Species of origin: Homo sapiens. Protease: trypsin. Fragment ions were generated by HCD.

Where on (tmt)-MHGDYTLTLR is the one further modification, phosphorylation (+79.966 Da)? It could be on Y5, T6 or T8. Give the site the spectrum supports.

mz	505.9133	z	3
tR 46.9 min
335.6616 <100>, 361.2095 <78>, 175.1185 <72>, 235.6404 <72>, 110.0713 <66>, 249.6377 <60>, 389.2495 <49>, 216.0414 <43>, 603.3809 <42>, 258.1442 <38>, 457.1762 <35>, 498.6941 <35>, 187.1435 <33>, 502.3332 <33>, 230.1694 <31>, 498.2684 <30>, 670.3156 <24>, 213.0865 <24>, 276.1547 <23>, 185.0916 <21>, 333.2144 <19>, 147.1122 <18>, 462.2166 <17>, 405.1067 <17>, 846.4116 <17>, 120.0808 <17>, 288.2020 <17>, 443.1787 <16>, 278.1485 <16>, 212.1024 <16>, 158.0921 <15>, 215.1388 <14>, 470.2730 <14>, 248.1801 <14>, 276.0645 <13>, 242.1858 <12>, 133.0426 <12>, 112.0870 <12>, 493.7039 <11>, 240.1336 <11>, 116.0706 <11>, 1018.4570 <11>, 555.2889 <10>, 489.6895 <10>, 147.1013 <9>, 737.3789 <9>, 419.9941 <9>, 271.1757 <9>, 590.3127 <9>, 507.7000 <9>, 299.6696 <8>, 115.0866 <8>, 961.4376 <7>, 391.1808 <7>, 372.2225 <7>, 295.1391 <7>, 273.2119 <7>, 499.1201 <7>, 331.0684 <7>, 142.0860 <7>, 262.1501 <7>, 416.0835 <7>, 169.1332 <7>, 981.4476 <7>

b5++ at 457.1762 and y5 at 603.3809 will fit Y5 but will not fit T6. ion(s): y3 at 389.2495, b5++ at 457.1762 and y5 at 603.3809 | fits: Y5 | does not fit: T8. With the modification at Y5, the peptide reads (tmt)-MHGDY(ph)TLTLR.

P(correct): 99%
Ions assigned:
  110.0713 H immonium
  112.0870 R-NH3 immonium
  158.0921 y1-NH3
  175.1185 y1
  187.1435 internal TL-CO
  215.1388 internal TL
  216.0414 Y(ph) immonium
  230.1694 tag ion
  249.6377 b2++
  271.1757 y2-NH3
  278.1485 b3++
  288.2020 y2
  333.2144 a1
  335.6616 b4++
  361.2095 b1
  372.2225 y3-NH3
  389.2495 y3
  416.0835 internal GDY(ph)
  457.1762 b5++
  470.2730 a2
  498.2684 b2
  498.6941 b6-H2O++
  502.3332 y4
  507.7000 b6++
  555.2889 b3
  603.3809 y5
  670.3156 b4
  846.4116 y6
  961.4376 y7
  1018.4570 y8